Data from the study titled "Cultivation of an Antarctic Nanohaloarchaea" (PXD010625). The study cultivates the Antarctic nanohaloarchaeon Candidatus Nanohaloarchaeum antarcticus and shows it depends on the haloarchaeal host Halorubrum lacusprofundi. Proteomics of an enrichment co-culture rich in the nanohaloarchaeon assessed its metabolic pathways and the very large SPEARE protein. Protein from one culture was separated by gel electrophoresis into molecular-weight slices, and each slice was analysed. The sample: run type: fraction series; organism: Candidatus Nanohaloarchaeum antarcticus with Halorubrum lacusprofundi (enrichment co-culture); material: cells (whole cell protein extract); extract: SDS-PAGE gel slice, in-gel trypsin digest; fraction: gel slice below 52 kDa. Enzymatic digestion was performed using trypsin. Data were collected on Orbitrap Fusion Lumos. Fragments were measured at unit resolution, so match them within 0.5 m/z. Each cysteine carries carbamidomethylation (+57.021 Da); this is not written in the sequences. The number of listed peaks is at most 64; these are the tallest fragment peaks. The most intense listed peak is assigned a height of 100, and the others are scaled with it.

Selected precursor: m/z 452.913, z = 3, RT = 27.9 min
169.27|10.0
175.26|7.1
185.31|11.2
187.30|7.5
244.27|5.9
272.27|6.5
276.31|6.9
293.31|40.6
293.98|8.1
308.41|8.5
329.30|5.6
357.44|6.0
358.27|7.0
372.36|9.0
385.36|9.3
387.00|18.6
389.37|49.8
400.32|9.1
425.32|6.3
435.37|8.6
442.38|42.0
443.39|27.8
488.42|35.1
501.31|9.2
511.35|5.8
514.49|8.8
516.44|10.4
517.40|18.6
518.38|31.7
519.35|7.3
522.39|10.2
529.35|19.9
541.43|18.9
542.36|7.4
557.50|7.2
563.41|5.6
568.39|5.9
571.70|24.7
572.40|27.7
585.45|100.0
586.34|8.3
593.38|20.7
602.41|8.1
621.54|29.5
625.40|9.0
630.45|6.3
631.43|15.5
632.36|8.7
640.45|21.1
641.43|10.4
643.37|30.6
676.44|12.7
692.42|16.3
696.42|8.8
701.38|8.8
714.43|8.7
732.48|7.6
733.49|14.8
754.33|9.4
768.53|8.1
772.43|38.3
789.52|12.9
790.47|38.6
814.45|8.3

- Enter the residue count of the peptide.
  12 residues long.

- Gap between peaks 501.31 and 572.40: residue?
  Gap: 71.09 | Match: alanine (A) | Residue mass: 71.04

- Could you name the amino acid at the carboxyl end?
  R = arginine.

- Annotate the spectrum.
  {"175.26": "y1", "244.27": "b2", "276.31": "y2", "293.31": "y5^2", "387.00": "b7^2", "389.37": "y3", "435.37": "b8^2", "488.42": "y4", "501.31": "b4", "541.43": "b10^2", "557.50": "y10^2", "568.39": "y5-17", "572.40": "b5", "585.45": "y5", "586.34": "y5+i", "625.40": "b6-18", "643.37": "b6", "714.43": "y6", "768.53": "y7-17", "772.43": "b7"}

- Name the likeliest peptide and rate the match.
  GWKEAAEPVLTR
Conf.: almost certain